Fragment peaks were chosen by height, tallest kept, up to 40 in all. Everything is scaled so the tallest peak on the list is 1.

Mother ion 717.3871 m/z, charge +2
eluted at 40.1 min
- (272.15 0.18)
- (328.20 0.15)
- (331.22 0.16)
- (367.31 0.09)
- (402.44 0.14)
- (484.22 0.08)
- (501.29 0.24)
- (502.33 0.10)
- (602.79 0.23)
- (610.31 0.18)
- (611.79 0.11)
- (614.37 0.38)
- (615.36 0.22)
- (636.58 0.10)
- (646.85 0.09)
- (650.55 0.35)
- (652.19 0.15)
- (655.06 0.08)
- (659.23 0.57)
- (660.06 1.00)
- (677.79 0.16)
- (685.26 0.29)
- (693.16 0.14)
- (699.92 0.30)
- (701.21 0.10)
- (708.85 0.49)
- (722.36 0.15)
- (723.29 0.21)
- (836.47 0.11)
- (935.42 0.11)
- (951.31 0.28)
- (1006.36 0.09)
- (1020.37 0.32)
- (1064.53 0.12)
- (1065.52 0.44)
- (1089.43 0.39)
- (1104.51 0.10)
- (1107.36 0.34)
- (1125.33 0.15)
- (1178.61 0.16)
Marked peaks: 272.15 = y2 +PR | 610.31 = y5 +NGS[+79.9663] | 723.29 = y6 +I | 331.22 = b1 +[+229.1629]-T | 501.29 = b3 +AV | 614.37 = b4 +I | 722.36 = y7-H3PO4 | 1064.53 = b9-H3PO4 | 708.85 = precursor-H2O 2+ | 502.33 = b3 M+1
Shortlist:
* [+229.1629]-TAVIPINGS[+79.9663]PR	secure
Elemental formula: C57[13C]4H106N16[15N]O20P
Precursor error: -3.2 ppm
Share of listed intensity explained: 24%
Cleavages seen: 6 of 10
Observed mass: 1432.760 Da
Stretches of unproven order: A2-V3, N7-S9, P10-R11

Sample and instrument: This one is from Homo sapiens. Experimental condition: strain: HEK293T; material: cells; extract: phosphopeptide enrichment (Fe-NTA); fraction: 6. Protein cleavage by trypsin. Instrument: Orbitrap Fusion Lumos, CID. Low-resolution MS/MS; allow 0.5 m/z on fragment masses.